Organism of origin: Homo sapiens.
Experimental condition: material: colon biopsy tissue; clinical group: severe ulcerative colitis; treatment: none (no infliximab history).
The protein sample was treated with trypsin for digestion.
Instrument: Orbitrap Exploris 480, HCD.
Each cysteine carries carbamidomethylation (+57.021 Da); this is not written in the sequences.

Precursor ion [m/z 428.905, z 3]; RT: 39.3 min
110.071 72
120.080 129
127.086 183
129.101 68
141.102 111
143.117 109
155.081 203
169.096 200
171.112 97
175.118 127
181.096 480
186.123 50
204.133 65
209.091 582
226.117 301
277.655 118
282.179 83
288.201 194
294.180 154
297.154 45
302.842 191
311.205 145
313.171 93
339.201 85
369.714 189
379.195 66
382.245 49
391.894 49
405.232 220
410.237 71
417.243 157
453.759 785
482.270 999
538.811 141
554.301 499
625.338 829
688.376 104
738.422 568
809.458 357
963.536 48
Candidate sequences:
- [-18.0106]-EPLGPALAHELR (prob. 75%)
Peak annotations:
- 110.071: Imm-H
- 127.086: int. GP-CO
- 141.102: int. PA-CO
- 143.117: int. LG-CO
- 155.081: int. GP
- 169.096: int. PA
- 171.112: int. LG
- 175.118: y1
- 181.096: a2
- 209.091: b2
- 226.117: int. GPA
- 277.655: y4²⁺
- 282.179: int. PAL
- 288.201: y2
- 294.180: a3
- 313.171: y5²⁺
- 339.201: int. LGPA
- 369.714: y6²⁺
- 379.195: b4
- 391.894: y11³⁺
- 405.232: y7²⁺
- 417.243: y3
- 453.759: y8²⁺
- 482.270: y9²⁺
- 538.811: y10²⁺
- 554.301: y4
- 625.338: y5
- 738.422: y6
- 809.458: y7
- 963.536: y9